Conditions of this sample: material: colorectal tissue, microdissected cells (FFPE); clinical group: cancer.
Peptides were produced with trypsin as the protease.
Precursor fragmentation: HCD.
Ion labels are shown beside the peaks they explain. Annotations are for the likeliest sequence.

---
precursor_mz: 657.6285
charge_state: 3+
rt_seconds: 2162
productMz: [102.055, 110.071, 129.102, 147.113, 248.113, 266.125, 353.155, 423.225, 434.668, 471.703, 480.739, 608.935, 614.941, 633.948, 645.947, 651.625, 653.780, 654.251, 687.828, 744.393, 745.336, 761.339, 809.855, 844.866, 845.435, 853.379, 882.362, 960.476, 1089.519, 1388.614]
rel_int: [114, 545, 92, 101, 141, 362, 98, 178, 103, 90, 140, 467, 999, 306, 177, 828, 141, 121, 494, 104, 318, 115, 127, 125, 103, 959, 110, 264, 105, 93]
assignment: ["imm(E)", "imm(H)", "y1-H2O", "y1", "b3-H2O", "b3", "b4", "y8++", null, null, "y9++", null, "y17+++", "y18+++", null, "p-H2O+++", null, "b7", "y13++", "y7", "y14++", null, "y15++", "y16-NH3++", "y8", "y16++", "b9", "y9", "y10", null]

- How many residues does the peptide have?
  19 residues long.

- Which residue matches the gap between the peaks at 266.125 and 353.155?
  A gap of 87.030 fits serine (S), residue mass 87.032.

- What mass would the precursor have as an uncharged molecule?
  Result 1969.864 Da; calc: (m/z − 1.00728) × 3.

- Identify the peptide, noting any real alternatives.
  AGHSEN[Deamidated]GVEEDTEGRTGPK (prob. 0.99)